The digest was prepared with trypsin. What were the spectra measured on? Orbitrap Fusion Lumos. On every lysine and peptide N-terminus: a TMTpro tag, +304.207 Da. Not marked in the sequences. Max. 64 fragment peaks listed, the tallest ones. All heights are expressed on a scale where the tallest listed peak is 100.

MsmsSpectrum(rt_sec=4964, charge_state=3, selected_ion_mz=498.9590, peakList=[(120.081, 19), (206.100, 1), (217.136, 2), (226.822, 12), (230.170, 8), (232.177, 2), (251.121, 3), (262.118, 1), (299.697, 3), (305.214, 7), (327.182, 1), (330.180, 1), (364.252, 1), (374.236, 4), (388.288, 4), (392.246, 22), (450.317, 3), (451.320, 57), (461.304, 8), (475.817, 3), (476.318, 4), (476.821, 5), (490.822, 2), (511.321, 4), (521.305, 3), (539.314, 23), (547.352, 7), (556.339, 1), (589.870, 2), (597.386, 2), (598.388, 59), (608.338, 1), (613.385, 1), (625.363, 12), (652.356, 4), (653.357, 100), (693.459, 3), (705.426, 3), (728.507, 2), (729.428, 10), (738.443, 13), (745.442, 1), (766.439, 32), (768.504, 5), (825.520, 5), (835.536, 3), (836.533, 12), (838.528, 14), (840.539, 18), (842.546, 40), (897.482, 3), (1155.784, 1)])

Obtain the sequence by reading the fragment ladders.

Precursor neutral mass is 1493.855 Da (m/z 498.9590, charge state 3+).

We read the y series from the C-terminus, starting from water plus a proton (19.018):
y1 451.320: +432.302 = K(+304.21)
y2 598.388: +147.068 = F
y3 729.428: +131.040 = M
The whole peptide (MH+) lies 765.43 above the last y ion, matching a stretch that the mass alone does not identify

b series, read from the N-terminus, beginning at a proton (1.007):
b1 392.246: +391.239 = S with the terminal +304.21
b2 539.314: +147.068 = F
b3 653.357: +114.043 = N
b4 766.439: +113.082 = L/I
b5 897.482: +131.043 = M
Subtracting water and the last b ion from MH+: 579.37 = possibly F + K(+304.21)

SFNLMFK matches; calculated mass 1493.856 Da. Note that the steps do not separate L from I.

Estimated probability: 0.99
Peak assignments: 653.357 b3, 598.388 y2, 451.320 y1, 766.439 b4, 539.314 b2, 392.246 b1, 120.081 imm(F), 738.443 a4, 625.363 a3, 729.428 y3, 305.214 intact tag, 511.321 a2, 299.697 y2++, 897.482 b5, 521.305 b2-H2O, 262.118 FN internal, 364.252 a1